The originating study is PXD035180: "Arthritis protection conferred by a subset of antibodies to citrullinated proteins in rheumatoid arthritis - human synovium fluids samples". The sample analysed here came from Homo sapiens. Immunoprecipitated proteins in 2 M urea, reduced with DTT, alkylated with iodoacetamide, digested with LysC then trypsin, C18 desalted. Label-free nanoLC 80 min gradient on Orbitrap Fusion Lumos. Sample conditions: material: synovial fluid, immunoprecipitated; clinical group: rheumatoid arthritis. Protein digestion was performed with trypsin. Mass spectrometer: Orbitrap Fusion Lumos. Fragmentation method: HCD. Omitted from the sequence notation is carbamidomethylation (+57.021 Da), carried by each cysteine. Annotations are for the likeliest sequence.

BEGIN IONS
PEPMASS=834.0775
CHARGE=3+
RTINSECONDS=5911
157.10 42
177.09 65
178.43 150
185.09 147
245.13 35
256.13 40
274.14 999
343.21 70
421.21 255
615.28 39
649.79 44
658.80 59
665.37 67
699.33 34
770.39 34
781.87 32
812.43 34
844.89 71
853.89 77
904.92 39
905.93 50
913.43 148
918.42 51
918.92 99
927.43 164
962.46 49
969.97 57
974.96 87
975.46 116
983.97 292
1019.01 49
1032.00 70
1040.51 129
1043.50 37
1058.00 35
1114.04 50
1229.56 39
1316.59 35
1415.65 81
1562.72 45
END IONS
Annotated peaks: 177.09 = y2 +SA | 274.14 = y3 +P | 421.21 = y4 +F | 770.39 = b6 | 1043.50 = b9 +GSE | 1229.56 = b11 +AD | 615.28 = b11^2 | 1316.59 = b12 +S | 658.80 = b12^2 | 1415.65 = b13 +V | 1562.72 = b14 +F | 781.87 = b14^2 | 853.89 = b16^2 +SG | 927.43 = b17^2 +F | 983.97 = b18^2 +L | 1040.51 = b19^2 +I | 1114.04 = b20^2 +F | 256.13 = y3-18 | 649.79 = b12-18^2 | 699.33 = b13-18^2 | 844.89 = b16-18^2 | 918.42 = b17-18^2 | 918.92 = b17-17^2 | 974.96 = b18-18^2 | 975.46 = b18-17^2 | 1032.00 = b19-17^2 | 157.10 = internal-PS-28 | 185.09 = internal-PS | 245.13 = internal-FP
Putative peptide: (carb)-KGHIYQGSEADSVFSGFLIFPSA, outside chance
Precursor neutral mass: 2499.211 Da